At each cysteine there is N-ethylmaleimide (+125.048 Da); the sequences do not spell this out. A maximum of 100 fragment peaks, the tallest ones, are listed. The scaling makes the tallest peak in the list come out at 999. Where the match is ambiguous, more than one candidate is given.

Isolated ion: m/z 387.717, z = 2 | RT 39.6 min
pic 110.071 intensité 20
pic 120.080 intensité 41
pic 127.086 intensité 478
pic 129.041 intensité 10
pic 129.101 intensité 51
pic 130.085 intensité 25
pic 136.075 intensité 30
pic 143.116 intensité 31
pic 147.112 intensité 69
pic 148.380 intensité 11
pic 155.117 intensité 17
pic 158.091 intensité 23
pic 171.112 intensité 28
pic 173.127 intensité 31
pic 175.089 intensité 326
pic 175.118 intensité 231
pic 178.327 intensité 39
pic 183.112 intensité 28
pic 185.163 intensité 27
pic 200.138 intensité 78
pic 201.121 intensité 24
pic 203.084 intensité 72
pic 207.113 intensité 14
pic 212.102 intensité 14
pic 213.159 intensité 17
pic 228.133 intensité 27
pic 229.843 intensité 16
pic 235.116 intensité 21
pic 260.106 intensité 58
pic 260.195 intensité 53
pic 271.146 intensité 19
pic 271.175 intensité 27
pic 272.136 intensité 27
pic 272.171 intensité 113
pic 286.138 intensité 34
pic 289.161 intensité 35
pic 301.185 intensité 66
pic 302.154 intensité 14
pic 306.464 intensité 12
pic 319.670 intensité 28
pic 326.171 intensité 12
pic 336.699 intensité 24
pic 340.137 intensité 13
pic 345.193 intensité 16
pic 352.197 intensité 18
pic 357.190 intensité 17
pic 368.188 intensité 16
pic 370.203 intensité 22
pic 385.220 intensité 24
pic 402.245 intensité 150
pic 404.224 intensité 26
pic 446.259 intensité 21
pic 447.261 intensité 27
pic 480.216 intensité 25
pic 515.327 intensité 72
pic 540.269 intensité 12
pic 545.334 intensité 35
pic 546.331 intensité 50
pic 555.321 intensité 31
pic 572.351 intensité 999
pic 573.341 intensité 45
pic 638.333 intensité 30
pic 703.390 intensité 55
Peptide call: AMGLLNR, 99%
Mods: none
Calculated monoisotopic mass: 773.4218 Da
Backbone bonds with an ion: 6 of 6
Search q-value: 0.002
Neutral mass: 773.419 Da
Cleavage: one end was not made by the enzyme
Assignments: {"internal GL-CO": 143.116, "y(1)-NH3": 158.091, "internal GL": 171.112, "a(2)": 175.089, "y(1)": 175.118, "internal LN-CO": 200.138, "b(2)": 203.084, "internal LN": 228.133, "b(3)": 260.106, "y(2)-NH3": 272.136, "y(2)": 289.161, "internal MGL": 302.154, "y(6)^2": 352.197, "y(3)-NH3": 385.220, "y(3)": 402.245, "y(4)": 515.327, "y(5)-NH3": 555.321, "y(5)": 572.351, "y(6)": 703.390}

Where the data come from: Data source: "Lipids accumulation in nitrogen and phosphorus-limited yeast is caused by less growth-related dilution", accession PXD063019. Species listed for the study: Yarrowia lipolytica and Rhodotorula toruloides. The peptides result from digestion with trypsin. Fragmentation technique: HCD.